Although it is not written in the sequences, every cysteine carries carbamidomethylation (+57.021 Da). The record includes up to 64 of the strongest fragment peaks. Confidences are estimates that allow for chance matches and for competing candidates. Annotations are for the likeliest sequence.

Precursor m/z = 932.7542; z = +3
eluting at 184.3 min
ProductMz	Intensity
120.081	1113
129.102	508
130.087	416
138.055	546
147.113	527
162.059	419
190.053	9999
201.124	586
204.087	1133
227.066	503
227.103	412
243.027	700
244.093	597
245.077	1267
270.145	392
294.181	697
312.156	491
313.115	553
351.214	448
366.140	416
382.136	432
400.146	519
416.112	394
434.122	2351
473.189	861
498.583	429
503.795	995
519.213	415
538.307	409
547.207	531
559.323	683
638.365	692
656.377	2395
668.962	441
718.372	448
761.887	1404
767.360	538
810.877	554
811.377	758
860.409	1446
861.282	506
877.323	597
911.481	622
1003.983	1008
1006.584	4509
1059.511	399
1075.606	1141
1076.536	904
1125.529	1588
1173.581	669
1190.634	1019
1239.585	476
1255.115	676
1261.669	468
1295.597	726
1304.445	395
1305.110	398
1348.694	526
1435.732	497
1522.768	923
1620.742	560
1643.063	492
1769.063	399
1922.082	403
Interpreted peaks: y1 +K (147.11), y2 +F (294.18), y5 +PPA (559.32), y6 +P (656.38), y9 +PPR (1006.58), y9^2 (503.80), y10 +S(ph) (1173.58), y14^2 (767.36), y15 +S (1620.74), y15^2 (810.88), y16^2 +V (860.41), y19^2 +SSL (1003.98), y21^2 +DQ (1125.53), y23^2 +DI (1239.59), b1 +(ac)-M(ox) (190.05), b3 +ED (434.12), b4 +I (547.21), b7 +DQS (877.32), y1-18 (129.10), y1-17 (130.09), y10-98 (1075.61), y10-98^2 (538.31), y11-98 (1190.63), y12-98 (1261.67), y13-98 (1348.69), y14-98 (1435.73), y14-98^2 (718.37), y15-98 (1522.77), y15-98^2 (761.89), y18-98^2 (911.48), y21-98^2 (1076.54), y24-98^2 (1255.12), y24-17^2 (1295.60), b3-18 (416.11), a1 (162.06), a4 (519.21), internal SL (201.12), internal ED-18 (227.07), internal DQ (244.09), internal ED (245.08), internal PPR (351.21), internal EDID (473.19), imm F (120.08), y15^2+i (811.38)
Potential peptides:
1) (ac)-M(ox)EDIDQSSLVSSSADS(ph)PPRPPPAFK (prob. 99%)
Error: +1.7 ppm
Intensity explained: 83%
Cleavages seen: 15 of 24
From protein: Reticulon-4 (Rtn4, Q99P72)
Protein positions: 1-25

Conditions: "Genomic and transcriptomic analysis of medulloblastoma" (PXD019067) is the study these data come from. Origin (species): Mus musculus. Sample details: material: cerebellar neural progenitor cells (primary culture); extract: phosphopeptides. Enzyme: trypsin. What were the spectra measured on? LTQ Orbitrap Elite.